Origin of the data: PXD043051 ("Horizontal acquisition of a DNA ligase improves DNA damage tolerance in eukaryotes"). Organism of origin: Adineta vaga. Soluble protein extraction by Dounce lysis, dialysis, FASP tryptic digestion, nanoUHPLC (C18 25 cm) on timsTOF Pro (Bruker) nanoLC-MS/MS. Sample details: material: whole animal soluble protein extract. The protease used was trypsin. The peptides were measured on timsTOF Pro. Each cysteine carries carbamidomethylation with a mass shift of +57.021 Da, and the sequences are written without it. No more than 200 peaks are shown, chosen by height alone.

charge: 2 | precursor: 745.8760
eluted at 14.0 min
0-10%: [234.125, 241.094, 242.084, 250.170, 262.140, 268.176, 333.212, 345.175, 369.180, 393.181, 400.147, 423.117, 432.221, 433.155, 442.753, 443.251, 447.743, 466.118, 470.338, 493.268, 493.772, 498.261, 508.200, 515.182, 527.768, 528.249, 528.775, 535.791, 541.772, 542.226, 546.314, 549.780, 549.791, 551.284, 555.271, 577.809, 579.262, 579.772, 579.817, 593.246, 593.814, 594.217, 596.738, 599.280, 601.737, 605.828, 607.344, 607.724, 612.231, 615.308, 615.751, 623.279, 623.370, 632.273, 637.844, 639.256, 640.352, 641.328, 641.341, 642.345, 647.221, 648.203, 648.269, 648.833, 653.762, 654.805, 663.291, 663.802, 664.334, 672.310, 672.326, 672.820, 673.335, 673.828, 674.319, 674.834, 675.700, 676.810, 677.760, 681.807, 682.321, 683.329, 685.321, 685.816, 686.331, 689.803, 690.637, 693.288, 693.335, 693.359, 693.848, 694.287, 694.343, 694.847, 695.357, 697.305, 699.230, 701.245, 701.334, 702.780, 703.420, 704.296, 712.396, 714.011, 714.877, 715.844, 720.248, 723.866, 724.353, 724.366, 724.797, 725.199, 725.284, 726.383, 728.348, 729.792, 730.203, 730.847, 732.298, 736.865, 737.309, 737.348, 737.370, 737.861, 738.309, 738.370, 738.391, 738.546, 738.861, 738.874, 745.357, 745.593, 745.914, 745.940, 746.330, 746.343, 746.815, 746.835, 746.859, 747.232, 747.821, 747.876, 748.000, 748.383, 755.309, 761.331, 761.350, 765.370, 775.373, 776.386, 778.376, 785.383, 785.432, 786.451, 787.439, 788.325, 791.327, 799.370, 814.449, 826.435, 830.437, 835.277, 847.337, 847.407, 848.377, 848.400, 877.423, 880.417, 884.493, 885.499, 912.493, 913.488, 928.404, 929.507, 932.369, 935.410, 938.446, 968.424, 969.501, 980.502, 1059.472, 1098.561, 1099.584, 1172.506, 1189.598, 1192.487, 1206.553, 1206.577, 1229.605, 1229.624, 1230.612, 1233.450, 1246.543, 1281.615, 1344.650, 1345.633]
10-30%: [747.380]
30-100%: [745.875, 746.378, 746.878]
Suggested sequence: KRPETNSVWMDK, 98%
Modified residues: none; Molecular formula: C64H103N19O20S; Monoisotopic mass: 1489.7347 Da; Intensity explained: 30%; Bond coverage: 6 of 11; Residues the ladder does not order: K1-R2, P3-N6, S7-V8
Marked peaks:
ion	m/z
y2	262.140
b2-NH3	268.176
y3	393.181
internal WMD	433.155
b8-H2O++	447.743
b9++	549.791
y4	579.262
b10++	615.308
b11++	672.820
b6	726.383
parent-H2O++	736.865
parent-NH3++	737.370
parent++	745.875
y6	765.370
a8	884.493
a8 iso1	885.499
b8	912.493
b8 iso1	913.488
b9	1098.561
y10	1206.553
b10	1229.605
b11	1344.650
y11-NH3	1345.633